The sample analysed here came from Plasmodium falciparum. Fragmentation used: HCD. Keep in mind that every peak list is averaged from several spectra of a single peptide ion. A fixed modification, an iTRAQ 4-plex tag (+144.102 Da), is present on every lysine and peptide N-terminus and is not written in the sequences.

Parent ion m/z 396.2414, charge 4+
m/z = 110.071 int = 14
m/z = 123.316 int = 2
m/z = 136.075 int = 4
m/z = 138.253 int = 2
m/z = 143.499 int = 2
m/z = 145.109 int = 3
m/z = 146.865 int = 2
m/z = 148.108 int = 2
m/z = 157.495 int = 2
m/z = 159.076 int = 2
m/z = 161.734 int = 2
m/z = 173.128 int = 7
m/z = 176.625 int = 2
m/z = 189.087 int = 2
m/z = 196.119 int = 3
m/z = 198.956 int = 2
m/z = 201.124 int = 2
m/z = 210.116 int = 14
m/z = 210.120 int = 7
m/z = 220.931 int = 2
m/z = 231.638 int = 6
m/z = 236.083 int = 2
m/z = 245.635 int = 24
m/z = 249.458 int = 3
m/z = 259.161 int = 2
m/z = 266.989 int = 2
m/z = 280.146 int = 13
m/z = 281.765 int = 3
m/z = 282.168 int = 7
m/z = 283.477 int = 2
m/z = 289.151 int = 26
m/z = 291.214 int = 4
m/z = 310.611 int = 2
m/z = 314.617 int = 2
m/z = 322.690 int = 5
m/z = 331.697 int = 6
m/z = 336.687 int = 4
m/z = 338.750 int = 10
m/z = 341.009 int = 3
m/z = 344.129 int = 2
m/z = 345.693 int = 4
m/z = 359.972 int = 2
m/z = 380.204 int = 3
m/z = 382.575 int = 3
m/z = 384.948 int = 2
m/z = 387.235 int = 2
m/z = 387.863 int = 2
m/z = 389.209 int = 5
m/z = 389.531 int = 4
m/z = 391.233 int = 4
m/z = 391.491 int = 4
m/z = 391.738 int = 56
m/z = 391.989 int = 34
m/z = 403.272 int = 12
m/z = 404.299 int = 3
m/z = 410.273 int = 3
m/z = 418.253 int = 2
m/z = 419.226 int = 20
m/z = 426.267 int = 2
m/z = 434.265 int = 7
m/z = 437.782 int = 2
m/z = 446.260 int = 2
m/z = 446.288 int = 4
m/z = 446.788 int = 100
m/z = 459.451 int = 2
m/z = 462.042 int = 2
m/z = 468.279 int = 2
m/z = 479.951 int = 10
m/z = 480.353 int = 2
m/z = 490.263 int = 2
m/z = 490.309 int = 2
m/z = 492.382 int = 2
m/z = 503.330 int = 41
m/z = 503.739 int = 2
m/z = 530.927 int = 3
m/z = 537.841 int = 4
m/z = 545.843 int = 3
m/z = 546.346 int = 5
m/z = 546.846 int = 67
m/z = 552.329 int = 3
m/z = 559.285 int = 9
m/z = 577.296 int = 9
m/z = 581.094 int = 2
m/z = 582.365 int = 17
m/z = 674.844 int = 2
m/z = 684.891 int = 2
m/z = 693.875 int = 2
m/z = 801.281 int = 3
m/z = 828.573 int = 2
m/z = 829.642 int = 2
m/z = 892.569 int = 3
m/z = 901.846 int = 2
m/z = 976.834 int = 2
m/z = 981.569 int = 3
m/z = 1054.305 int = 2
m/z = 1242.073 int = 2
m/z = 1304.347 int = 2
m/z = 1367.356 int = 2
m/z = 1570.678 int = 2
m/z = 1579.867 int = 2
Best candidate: HHASISELKK
Assignment confidence: almost certain, 99%
PTMs: only the fixed ones; Calculated monoisotopic mass: 1580.9364 Da; Explained intensity: 74%; Bonds covered: 8 of 9; Stretches of unproven order: L8-K9
Labelled peaks: [(110.071, "imm H"), (145.109, "whole tag"), (159.076, "int(AS)"), (173.128, "int(SI-CO)"), (201.124, "int(SI)"), (210.116, "b2^2"), (245.635, "b3^2"), (280.146, "b4-H2O^2"), (282.168, "b1"), (289.151, "b4^2"), (291.214, "y1"), (336.687, "b5-H2O^2"), (338.750, "y3^2"), (345.693, "b5^2"), (380.204, "b6-H2O^2"), (389.209, "b6^2"), (391.233, "a2"), (391.738, "p-H2O^4"), (391.989, "p-H2O^4 isotope"), (403.272, "y4^2"), (419.226, "b2"), (434.265, "y9^3"), (437.782, "y5-H2O^2"), (446.788, "y5^2"), (490.263, "b3"), (503.330, "y6^2"), (537.841, "y7-H2O^2"), (546.846, "y7^2"), (559.285, "b4-H2O"), (577.296, "b4"), (582.365, "y8^2"), (892.569, "y5")]